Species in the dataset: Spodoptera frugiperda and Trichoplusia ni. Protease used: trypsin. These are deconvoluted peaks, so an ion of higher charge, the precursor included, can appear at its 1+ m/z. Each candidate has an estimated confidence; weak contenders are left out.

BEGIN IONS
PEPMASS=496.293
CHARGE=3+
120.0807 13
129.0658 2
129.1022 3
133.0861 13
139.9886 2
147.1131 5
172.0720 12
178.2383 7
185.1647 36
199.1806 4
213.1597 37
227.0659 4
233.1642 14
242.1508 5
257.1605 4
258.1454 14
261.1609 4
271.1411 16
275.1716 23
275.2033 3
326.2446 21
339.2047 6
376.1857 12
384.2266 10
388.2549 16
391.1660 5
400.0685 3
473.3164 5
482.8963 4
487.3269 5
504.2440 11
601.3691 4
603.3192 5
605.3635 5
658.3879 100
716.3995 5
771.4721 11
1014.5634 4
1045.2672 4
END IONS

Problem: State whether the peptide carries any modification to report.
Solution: None to report.

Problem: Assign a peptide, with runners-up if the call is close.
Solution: VIIFDQIGNVLQK, 99%

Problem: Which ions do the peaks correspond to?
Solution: 147.1131 -> y1, 275.1716 -> y2, 388.2549 -> y3, 487.3269 -> y4, 601.3691 -> y5, 658.3879 -> y6, 771.4721 -> y7, 1014.5634 -> y9, 213.1597 -> b2, 326.2446 -> b3, 473.3164 -> b4, 716.3995 -> b6, 129.1022 -> y1-H2O, 257.1605 -> y2-H2O, 258.1454 -> y2-NH3, 185.1647 -> a2, 172.0720 -> internal GN, 233.1642 -> internal IF-CO, 242.1508 -> internal QI, 261.1609 -> internal IF, 271.1411 -> internal GNV, 376.1857 -> internal IFD, 384.2266 -> internal IGNV, 504.2440 -> internal IFDQ, 120.0807 -> immonium F